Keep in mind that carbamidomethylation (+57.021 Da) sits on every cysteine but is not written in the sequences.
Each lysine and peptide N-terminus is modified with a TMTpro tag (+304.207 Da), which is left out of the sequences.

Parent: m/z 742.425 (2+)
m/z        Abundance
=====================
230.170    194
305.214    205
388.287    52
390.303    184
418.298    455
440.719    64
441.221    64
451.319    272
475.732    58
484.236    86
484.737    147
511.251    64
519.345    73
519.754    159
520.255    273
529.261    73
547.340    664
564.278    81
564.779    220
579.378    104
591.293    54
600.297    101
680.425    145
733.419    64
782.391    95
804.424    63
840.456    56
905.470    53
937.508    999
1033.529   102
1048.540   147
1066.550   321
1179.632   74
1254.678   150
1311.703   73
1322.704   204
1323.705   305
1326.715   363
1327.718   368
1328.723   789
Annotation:
* 305.214 = whole tag
* 390.303 = a1
* 418.298 = b1
* 451.319 = y1
* 519.345 = a2
* 547.340 = b2
* 579.378 = y2
* 680.425 = y3
* 733.419 = precursor-H2O²⁺
* 804.424 = b4
* 840.456 = y4
* 905.470 = b5
* 937.508 = y5
* 1033.529 = b6
* 1048.540 = y6-H2O
* 1066.550 = y6
What it could be:
1. IEPCTQK, probability 0.99
Backbone bonds with an ion: 6 of 6
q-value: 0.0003
Source protein: CD320 antigen (CD320, Q9NPF0)

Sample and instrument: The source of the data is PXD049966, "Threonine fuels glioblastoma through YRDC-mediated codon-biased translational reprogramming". Taxonomy: Homo sapiens. Recorded for this sample: strain: GSC456; material: glioblastoma stem cells; health: glioblastoma; fraction: 04. Cleaved with trypsin. Fragmentation was carried out by HCD, with Orbitrap Fusion Lumos as the instrument.